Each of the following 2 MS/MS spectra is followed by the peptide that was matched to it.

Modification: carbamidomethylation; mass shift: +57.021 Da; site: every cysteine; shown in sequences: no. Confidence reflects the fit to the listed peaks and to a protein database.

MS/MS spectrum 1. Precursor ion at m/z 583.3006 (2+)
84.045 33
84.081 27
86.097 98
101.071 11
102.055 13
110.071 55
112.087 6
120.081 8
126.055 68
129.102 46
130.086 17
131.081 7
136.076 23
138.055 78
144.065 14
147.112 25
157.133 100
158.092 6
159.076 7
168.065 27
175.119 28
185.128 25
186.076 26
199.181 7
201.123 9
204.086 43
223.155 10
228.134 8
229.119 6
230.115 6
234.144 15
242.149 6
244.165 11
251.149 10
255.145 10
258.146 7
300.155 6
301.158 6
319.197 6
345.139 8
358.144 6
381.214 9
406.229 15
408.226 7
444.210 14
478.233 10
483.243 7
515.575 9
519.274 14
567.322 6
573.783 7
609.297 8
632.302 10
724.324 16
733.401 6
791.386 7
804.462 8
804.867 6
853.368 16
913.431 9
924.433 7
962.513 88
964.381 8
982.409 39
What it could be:
- SAADVISTAK with O-linked sugar of composition HexNAc1 (+203.079 Da); the site is not settled, 90%
Peaks accounted for: 84.081 -> imm. K-NH3 | 86.097 -> imm. L/I | 129.102 -> y1-H2O | 130.086 -> y1-NH3 | 131.081 -> a2 | 138.055 -> oxonium HexNAc fragment | 144.065 -> oxonium HexNAc fragment | 147.112 -> y1 | 159.076 -> b2 | 168.065 -> oxonium HexNAc-2H2O | 186.076 -> oxonium HexNAc-H2O | 201.123 -> y2-NH3 | 204.086 -> oxonium HexNAc | 230.115 -> b3 | 319.197 -> y3 | 345.139 -> b4 | 406.229 -> y4 | 444.210 -> b5 | 733.401 -> y7 | 962.513 -> Y0

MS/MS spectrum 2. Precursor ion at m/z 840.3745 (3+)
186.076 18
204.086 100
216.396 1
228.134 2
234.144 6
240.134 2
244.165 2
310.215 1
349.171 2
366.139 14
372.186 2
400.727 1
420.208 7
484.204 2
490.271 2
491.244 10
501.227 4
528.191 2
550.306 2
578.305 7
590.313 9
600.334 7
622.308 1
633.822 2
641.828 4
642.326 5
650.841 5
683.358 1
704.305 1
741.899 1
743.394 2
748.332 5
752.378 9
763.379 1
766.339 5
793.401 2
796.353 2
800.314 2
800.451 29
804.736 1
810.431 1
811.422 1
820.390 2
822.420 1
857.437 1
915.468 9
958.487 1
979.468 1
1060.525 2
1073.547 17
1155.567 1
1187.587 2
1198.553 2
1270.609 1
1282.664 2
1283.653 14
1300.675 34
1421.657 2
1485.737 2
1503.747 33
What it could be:
- LN(+1216.42)GTDPIVAADSK isolated at M+2, 90%
Modified residues: an N-glycan of composition HexNAc2Hex5 on N2
Chemical formula: C101H169N17O56
Bond coverage: 9 of 12
Species: Mus musculus
Residues whose order the peaks leave open: G3-T4, P6-I7, S12-K13
Peaks accounted for: 186.076 -> oxonium HexNAc-H2O | 204.086 -> oxonium HexNAc | 228.134 -> b2 | 234.144 -> y2 | 349.171 -> y3 | 366.139 -> oxonium HexHexNAc | 400.727 -> y8++ | 420.208 -> y4 | 484.204 -> b5-NH3 | 491.244 -> y5 | 501.227 -> b5 | 528.191 -> oxonium Hex2HexNAc | 590.313 -> y6 | 650.841 -> Y0++ | 752.378 -> Y1++ | 793.401 -> b8-NH3 | 800.451 -> y8 | 810.431 -> b8 | 915.468 -> y9 | 1073.547 -> y11 | 1187.587 -> y12 | 1300.675 -> Y0 | 1503.747 -> Y1

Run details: Sample organism: Mus musculus. The study asks how loss of the adaptor protein GRB2 in microglia affects brain development and cerebrospinal fluid homeostasis. Whole brains from control (Grb2 fl/fl) mice and hydrocephalic mice with microglia-specific Grb2 deletion (Cx3cr1-Cre Grb2 fl/fl) were compared by label-free proteomics. Sample details: material: whole brain; genotype: wild type (Grb2 fl/fl control). Protein digestion was performed with trypsin. The mass spectrometer used was Q Exactive Plus, with HCD as the fragmentation method.